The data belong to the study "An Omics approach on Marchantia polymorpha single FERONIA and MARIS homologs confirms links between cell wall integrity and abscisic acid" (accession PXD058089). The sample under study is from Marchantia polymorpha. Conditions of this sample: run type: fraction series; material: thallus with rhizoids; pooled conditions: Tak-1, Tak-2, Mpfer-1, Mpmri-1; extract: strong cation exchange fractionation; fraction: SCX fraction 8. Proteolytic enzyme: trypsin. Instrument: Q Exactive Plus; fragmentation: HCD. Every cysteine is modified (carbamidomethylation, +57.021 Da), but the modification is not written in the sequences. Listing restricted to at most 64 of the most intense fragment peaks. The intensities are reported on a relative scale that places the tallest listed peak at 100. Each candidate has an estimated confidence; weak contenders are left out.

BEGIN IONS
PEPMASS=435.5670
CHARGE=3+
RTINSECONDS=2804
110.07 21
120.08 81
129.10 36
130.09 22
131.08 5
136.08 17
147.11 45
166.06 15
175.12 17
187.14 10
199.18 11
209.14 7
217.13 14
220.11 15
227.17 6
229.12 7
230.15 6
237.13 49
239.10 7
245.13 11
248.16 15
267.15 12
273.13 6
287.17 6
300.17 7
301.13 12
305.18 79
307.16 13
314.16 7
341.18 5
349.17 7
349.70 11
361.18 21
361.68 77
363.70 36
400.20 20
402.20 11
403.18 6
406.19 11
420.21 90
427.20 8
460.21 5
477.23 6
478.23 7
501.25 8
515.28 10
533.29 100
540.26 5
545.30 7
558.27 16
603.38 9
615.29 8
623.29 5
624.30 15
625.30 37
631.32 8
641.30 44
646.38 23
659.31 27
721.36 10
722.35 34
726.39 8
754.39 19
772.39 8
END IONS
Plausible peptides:
#1 VHYTGTLLDGTK (99%)
Formula: C58H93N15O19; Calculated monoisotopic mass: 1303.6772 Da; Error: +1.5 ppm; Explained intensity: 59%; Cleavages seen: 10 of 11; From protein: peptidylprolyl isomerase (AXG93_2490s1560, A0A176W7I9); Precursor neutral mass: 1303.679 Da
Annotated peaks: 147.11: y1 +K; 248.16: y2 +T; 305.18: y3 +G; 420.21: y4 +D; 533.29: y5 +L; 267.15: y5++; 646.38: y6 +L; 237.13: b2 +VH; 400.20: b3 +Y; 501.25: b4 +T; 558.27: b5 +G; 659.31: b6 +T; 772.39: b7 +L; 129.10: y1-H2O; 130.09: y1-NH3; 230.15: y2-H2O; 287.17: y3-H2O; 402.20: y4-H2O; 403.18: y4-NH3; 515.28: y5-H2O; 540.26: b5-H2O; 641.30: b6-H2O; 754.39: b7-H2O; 209.14: a2; 631.32: a6; 199.18: LL-CO internal; 227.17: LL internal; 229.12: LD internal; 273.13: HY-CO internal; 301.13: HY internal; 110.07: imm H; 136.08: imm Y
Another precursor seems to contribute: FPFQSDK, charge 2, m/z 434.71; its peaks: 245.13: b2; 349.17: y3; 477.23: y4; 624.30: y5; 721.36: y6